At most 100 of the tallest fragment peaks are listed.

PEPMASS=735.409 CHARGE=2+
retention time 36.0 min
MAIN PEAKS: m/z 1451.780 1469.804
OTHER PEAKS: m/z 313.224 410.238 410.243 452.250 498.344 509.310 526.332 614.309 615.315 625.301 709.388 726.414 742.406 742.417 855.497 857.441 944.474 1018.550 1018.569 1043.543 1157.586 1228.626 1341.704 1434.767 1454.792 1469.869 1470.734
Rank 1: KLANVSEIYFGTK (near certain)
Mods: none
Theoretical neutral mass: 1468.7926 Da
Matched intensity: 82%
Backbone bonds with an ion: 9 of 12
Organism: Chryseobacterium nematophagum
Observed mass: 1468.803 Da
Ions assigned: b3 313.22, b4-NH3 410.24, y4 452.25, a5 498.34, b5-NH3 509.31, b5 526.33, y5 615.32, b7 742.41, b8 855.50, y7 857.44, y8 944.47, b9 1018.55, y9 1043.54, y10 1157.59, y11 1228.63, y12 1341.70, prec 1469.80

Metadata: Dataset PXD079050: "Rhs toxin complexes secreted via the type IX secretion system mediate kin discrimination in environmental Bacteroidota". The biological material was derived from Chryseobacterium nematophagum. Experimental condition: material: culture supernatant (secreted proteins); time: overnight culture; extract: TCA precipitation. Digested with trypsin. These spectra were measured on timsTOF HT.